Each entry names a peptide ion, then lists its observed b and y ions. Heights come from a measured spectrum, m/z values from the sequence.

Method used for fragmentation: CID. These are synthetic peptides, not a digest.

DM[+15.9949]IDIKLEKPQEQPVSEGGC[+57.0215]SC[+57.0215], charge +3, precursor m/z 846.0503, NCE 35
263.070 <6> "b2+"
266.081 <9> "y2+"
366.683 <1> "b6++"
376.154 <6> "b3+"
426.111 <3> "y3+"
483.133 <7> "y4+"
487.747 <2> "b8++"
491.181 <11> "b4+"
540.154 <21> "y5+"
551.794 <3> "b9++"
600.321 <1> "b10++"
604.265 <16> "b5+"
664.350 <4> "b11++"
669.197 <11> "y6+"
728.871 <15> "b12++"
732.360 <5> "b6+"
756.229 <69> "y7+"
781.832 <15> "y14++"
792.901 <91> "b13++"
841.427 <1> "b14++"
855.297 <1> "y8+"
890.961 <100> "b15++"
902.896 <8> "y16++"
934.477 <33> "b16++"
952.350 <56> "y9+"
966.943 <9> "y17++"
974.486 <25> "b8+"
998.998 <66> "b17++"
1023.485 <17> "y18++"
1027.509 <17> "b18++"
1056.020 <21> "b19++"
1080.408 <8> "y10+"
1080.999 <40> "y19++"
1102.581 <4> "b9+"
1136.035 <67> "b20++"
1137.541 <54> "y20++"
1179.551 <65> "b21++"
1199.634 <1> "b10+"
1209.451 <5> "y11+"
1327.693 <1> "b11+"
1434.562 <7> "y13+"
1456.735 <1> "b12+"
1867.947 <1> "b16+"

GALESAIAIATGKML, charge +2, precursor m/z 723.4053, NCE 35
242.150 <1> "b3+"
263.142 <12> "y2+"
367.217 <1> "y7++"
371.193 <2> "b4+"
391.237 <4> "y3+"
402.736 <2> "y8++"
448.259 <5> "y4+"
458.225 <1> "b5+"
459.278 <2> "y9++"
529.262 <5> "b6+"
538.313 <2> "y11++"
549.307 <16> "y5+"
592.338 <90> "b13++"
620.344 <39> "y6+"
642.346 <20> "b7+"
657.858 <99> "b14++"
659.376 <14> "y13++"
694.895 <100> "y14++"
713.383 <21> "b8+"
733.428 <6> "y7+"
804.465 <9> "y8+"
826.467 <38> "b9+"
897.504 <16> "b10+"
917.549 <4> "y9+"
988.586 <2> "y10+"
998.552 <12> "b11+"
1055.573 <10> "b12+"
1075.618 <2> "y11+"
1183.668 <47> "b13+"
1204.661 <2> "y12+"
1314.709 <8> "b14+"
1317.745 <1> "y13+"
1388.782 <1> "y14+"

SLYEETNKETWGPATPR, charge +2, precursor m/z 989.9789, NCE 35
364.187 <4> "b3+"
373.219 <8> "y3+"
443.233 <1> "y8++"
444.257 <5> "y4+"
483.232 <6> "b8++"
493.229 <5> "b4+"
541.309 <35> "y5+"
547.754 <4> "b9++"
598.278 <80> "b10++"
598.331 <80> "y6+"
622.272 <11> "b5+"
679.347 <12> "y12++"
691.317 <4> "b11++"
723.320 <9> "b6+"
743.868 <14> "y13++"
768.354 <15> "b13++"
784.410 <41> "y7+"
808.389 <35> "y14++"
837.362 <4> "b7+"
854.397 <7> "b15++"
885.458 <100> "y8+"
889.921 <48> "y15++"
946.463 <23> "y16++"
965.457 <16> "b8+"
1014.500 <79> "y9+"
1094.500 <33> "b9+"
1142.595 <30> "y10+"
1195.548 <19> "b10+"
1256.638 <48> "y11+"
1357.686 <51> "y12+"
1381.627 <28> "b11+"
1438.649 <11> "b12+"
1486.729 <13> "y13+"
1535.701 <2> "b13+"
1606.738 <5> "b14+"
1615.771 <8> "y14+"
1707.786 <19> "b15+"
1804.839 <2> "b16+"

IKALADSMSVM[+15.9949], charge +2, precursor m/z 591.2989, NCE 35
166.053 <3> "y1+"
242.186 <9> "b2+"
249.176 <1> "b5++"
265.122 <17> "y2+"
313.223 <10> "b3+"
350.205 <2> "b7++"
352.154 <32> "y3+"
426.307 <25> "b4+"
459.242 <3> "b9++"
483.194 <14> "y4+"
497.345 <41> "b5+"
508.776 <8> "b10++"
534.757 <11> "y10++"
570.226 <30> "y5+"
612.372 <32> "b6+"
685.253 <42> "y6+"
699.404 <9> "b7+"
756.290 <62> "y7+"
830.444 <86> "b8+"
869.374 <11> "y8+"
917.476 <30> "b9+"
940.411 <37> "y9+"
1016.544 <100> "b10+"
1068.506 <3> "y10+"

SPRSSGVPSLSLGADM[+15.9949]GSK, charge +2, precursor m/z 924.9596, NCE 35
291.166 <3> "y3+"
341.193 <3> "b3+"
428.220 <2> "b9++"
428.225 <2> "b4+"
438.202 <35> "y4+"
441.205 <1> "y9++"
497.747 <1> "y10++"
515.257 <4> "b5+"
528.278 <1> "b11++"
541.263 <7> "y11++"
553.229 <8> "y5+"
572.279 <9> "b6+"
613.330 <5> "b13++"
624.266 <4> "y6+"
648.849 <1> "b14++"
671.347 <100> "b7+"
681.287 <20> "y7+"
706.362 <2> "b15++"
711.351 <1> "y15++"
768.400 <3> "b8+"
794.371 <10> "y8+"
832.917 <25> "y17++"
851.907 <7> "b18++"
855.432 <8> "b9+"
881.403 <24> "y9+"
881.444 <24> "y18++"
968.516 <29> "b10+"
994.487 <6> "y10+"
1055.548 <15> "b11+"
1081.519 <2> "y11+"
1168.632 <32> "b12+"
1178.572 <78> "y12+"
1225.654 <9> "b13+"
1277.641 <3> "y13+"
1296.691 <18> "b14+"
1334.662 <3> "y14+"
1411.718 <77> "b15+"
1421.694 <3> "y15+"
1508.726 <4> "y16+"
1558.753 <4> "b16+"
1615.774 <1> "b17+"
1702.807 <1> "b18+"

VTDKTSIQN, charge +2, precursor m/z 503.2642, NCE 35
201.123 <24> "b2+"
261.119 <15> "y2+"
273.150 <1> "b5++"
316.150 <2> "b3+"
373.208 <1> "b7++"
374.203 <4> "y3+"
403.206 <2> "y7++"
437.237 <100> "b8++"
444.245 <12> "b4+"
453.730 <5> "y8++"
461.235 <8> "y4+"
545.293 <11> "b5+"
562.283 <6> "y5+"
632.325 <8> "b6+"
690.378 <6> "y6+"
745.409 <37> "b7+"
805.405 <45> "y7+"
873.468 <52> "b8+"
906.453 <5> "y8+"

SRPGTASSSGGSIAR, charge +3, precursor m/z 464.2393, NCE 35
171.100 <1> "b3++"
175.119 <5> "y1+"
180.124 <1> "y3++"
199.611 <1> "b4++"
223.640 <1> "y4++"
244.140 <9> "b2+"
246.156 <12> "y2+"
250.135 <1> "b5++"
252.150 <1> "y5++"
280.661 <2> "y6++"
285.653 <6> "b6++"
324.177 <23> "y7++"
329.169 <16> "b7++"
341.193 <2> "b3+"
359.240 <19> "y3+"
367.693 <21> "y8++"
372.685 <43> "b8++"
398.215 <22> "b4+"
411.209 <10> "y9++"
416.201 <80> "b9++"
444.712 <66> "b10++"
446.272 <82> "y4+"
446.728 <82> "y10++"
473.223 <11> "b11++"
497.252 <1> "y11++"
499.262 <5> "b5+"
503.294 <62> "y5+"
516.739 <22> "b12++"
525.762 <1> "y12++"
560.315 <100> "y6+"
570.299 <13> "b6+"
573.281 <17> "b13++"
574.289 <19> "y13++"
608.799 <8> "b14++"
647.347 <40> "y7+"
652.339 <1> "y14++"
657.331 <15> "b7+"
734.379 <8> "y8+"
744.363 <12> "b8+"
821.411 <2> "y9+"
831.396 <3> "b9+"
888.417 <1> "b10+"
945.438 <1> "b11+"
1032.470 <1> "b12+"

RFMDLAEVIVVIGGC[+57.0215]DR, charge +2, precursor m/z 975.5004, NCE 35
290.146 <1> "y2+"
304.177 <1> "b2+"
435.217 <2> "b3+"
438.224 <2> "y8++"
450.177 <2> "y3+"
481.742 <4> "b8++"
507.198 <4> "y4+"
538.284 <3> "b9++"
544.300 <7> "y10++"
550.244 <47> "b4+"
564.219 <7> "y5+"
637.352 <2> "b11++"
644.340 <11> "y12++"
663.328 <8> "b5+"
677.304 <5> "y6+"
700.882 <4> "y13++"
722.405 <6> "b13++"
734.365 <6> "b6+"
758.395 <7> "y14++"
776.372 <13> "y7+"
830.931 <11> "b15++"
863.408 <19> "b7+"
875.440 <21> "y8+"
888.445 <14> "b16++"
897.450 <11> "y16++"
962.476 <16> "b8+"
988.524 <7> "y9+"
1075.560 <11> "b9+"
1087.593 <22> "y10+"
1174.629 <12> "b10+"
1216.635 <6> "y11+"
1273.697 <13> "b11+"
1287.673 <13> "y12+"
1386.781 <10> "b12+"
1400.757 <100> "y13+"
1443.803 <2> "b13+"
1500.824 <3> "b14+"
1515.784 <7> "y14+"
1646.824 <6> "y15+"
1775.882 <51> "b16+"
1793.892 <31> "y16+"